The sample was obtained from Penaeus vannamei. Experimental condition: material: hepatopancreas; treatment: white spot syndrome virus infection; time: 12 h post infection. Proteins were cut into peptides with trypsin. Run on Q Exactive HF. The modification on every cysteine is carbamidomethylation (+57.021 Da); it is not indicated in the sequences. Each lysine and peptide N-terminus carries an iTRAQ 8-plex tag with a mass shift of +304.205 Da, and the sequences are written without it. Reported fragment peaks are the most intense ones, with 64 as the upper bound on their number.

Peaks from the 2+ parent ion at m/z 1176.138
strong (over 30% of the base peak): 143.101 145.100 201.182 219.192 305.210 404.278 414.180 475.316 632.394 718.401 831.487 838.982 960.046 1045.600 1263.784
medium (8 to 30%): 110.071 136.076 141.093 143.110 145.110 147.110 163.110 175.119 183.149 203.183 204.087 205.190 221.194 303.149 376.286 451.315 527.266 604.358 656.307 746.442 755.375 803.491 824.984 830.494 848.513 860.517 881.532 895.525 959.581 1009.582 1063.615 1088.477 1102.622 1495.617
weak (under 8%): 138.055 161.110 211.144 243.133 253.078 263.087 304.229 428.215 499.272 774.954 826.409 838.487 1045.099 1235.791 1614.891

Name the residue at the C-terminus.
Glutamate, E.

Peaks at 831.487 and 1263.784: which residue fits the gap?
The match is lysine (K) with an iTRAQ 8-plex tag: gap 432.297, residue mass 432.300.

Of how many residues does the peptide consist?
16 residues in total.

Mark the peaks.
y2: 263.09
intact tag: 305.21
a1: 376.29
b1: 404.28
int. PMGQ: 414.18
int. AENL: 428.22
b2: 475.32
int. PMGQI: 527.27
b3: 604.36
int. PMGQIE: 656.31
b4: 718.40
b8++: 746.44
b9++: 774.95
a5: 803.49
b5: 831.49
b10++: 838.98
b11++: 895.53
b12++: 960.05
b13++: 1009.58
b14++: 1045.10
y10: 1088.48
b15++: 1102.62
a6: 1235.79
b6: 1263.78

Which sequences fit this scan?
1. VAENLKPMGQIEVADE: near certain, 99%

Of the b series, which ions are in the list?
b1, b2, b3, b4, b5, b6, b8, b9, b10, b11, b12, b13, b14 and b15.

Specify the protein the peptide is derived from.
Succinyl-CoA:3-ketoacid-coenzyme A transferase (C7M84_012524, A0A423U9Z2), residues 508 to 523.

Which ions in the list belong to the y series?
y2 and y10.